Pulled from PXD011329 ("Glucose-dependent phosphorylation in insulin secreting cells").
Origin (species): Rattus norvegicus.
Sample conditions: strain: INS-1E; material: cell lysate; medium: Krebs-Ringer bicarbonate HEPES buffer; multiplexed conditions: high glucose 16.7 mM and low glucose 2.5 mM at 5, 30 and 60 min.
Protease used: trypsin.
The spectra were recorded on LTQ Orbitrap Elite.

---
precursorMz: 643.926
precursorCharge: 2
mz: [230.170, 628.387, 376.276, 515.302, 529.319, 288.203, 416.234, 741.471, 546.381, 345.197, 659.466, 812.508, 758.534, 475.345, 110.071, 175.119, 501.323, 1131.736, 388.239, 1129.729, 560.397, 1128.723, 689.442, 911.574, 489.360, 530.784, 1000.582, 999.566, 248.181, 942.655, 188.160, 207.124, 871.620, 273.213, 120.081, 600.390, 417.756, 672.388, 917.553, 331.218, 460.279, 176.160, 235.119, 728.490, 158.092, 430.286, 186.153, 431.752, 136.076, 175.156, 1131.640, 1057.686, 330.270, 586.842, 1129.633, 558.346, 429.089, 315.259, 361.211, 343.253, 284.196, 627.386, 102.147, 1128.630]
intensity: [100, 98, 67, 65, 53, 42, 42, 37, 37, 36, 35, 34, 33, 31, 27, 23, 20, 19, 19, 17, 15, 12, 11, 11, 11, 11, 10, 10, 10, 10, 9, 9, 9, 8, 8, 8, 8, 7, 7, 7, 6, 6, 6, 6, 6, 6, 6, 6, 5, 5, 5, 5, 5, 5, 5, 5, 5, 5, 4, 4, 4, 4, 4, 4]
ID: (+229.16)-DAIVLAVK(+229.16) (high)
Modifications: a TMT 6/10/11-plex tag on the N-terminus and a TMT 6/10/11-plex tag on K8
Monoisotopic mass: 1285.8375 Da
Intensity explained: 59%
Cleavages seen: 7 of 7
Protein: von Willebrand factor A domain containing 5B2 (Vwa5b2, D4A7U5)
Residues: 368-375
Species: Rattus norvegicus
Precursor neutral mass: 1285.837 Da
Order not fixed by the main ion series: none
Explained peaks: 230.170: whole tag; 284.196: internal-AIV; 345.197: b1; 376.276: y1; 388.239: a2; 416.234: b2; 475.345: y2; 501.323: a3; 529.319: b3; 546.381: y3; 600.390: a4; 628.387: b4; 659.466: y4; 741.471: b5; 758.534: y5; 812.508: b6; 871.620: y6; 911.574: b7; 942.655: y7